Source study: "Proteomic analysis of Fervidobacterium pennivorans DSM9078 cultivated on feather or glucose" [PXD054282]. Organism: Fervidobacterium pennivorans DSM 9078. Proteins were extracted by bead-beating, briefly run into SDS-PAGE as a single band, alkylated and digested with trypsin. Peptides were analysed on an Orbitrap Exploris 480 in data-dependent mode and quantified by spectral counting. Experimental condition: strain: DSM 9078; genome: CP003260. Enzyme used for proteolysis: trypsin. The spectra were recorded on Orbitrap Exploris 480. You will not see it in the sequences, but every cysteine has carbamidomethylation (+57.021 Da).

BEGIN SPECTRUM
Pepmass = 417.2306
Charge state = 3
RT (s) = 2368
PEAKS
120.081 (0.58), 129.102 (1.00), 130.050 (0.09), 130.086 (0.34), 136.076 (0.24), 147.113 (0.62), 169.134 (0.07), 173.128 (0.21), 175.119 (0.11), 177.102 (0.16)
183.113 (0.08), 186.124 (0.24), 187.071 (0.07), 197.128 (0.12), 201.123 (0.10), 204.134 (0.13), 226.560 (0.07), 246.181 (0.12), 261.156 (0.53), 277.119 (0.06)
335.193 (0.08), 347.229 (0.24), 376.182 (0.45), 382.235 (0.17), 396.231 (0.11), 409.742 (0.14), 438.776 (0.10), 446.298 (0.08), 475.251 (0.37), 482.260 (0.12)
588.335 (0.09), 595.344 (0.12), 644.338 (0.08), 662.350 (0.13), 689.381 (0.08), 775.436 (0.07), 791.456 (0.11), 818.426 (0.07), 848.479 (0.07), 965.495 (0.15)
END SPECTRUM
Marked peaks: 129.10 -> a2, 147.11 -> y1, 120.08 -> F immonium, 261.16 -> y3, 376.18 -> y4, 475.25 -> y5, 130.09 -> y1-NH3, 186.12 -> y2-H2O, 965.50 -> y9, 204.13 -> y2, 662.35 -> b6, 588.34 -> y6, 644.34 -> b6-H2O, 689.38 -> y7, 818.43 -> y8, 775.44 -> b7, 277.12 -> int. FE
Peptide: VGKFETLVDGGK
Certainty: almost certain
Modified residues: none
Calculated monoisotopic mass: 1248.6714 Da
Precursor mass error: -1.1 ppm
Matched intensity: 64%
Backbone bonds with an ion: 9 of 11
Source protein: CRISPR system Cms protein Csm5 (Ferpe_1550, H9UDM4)
Precursor neutral mass: 1248.670 Da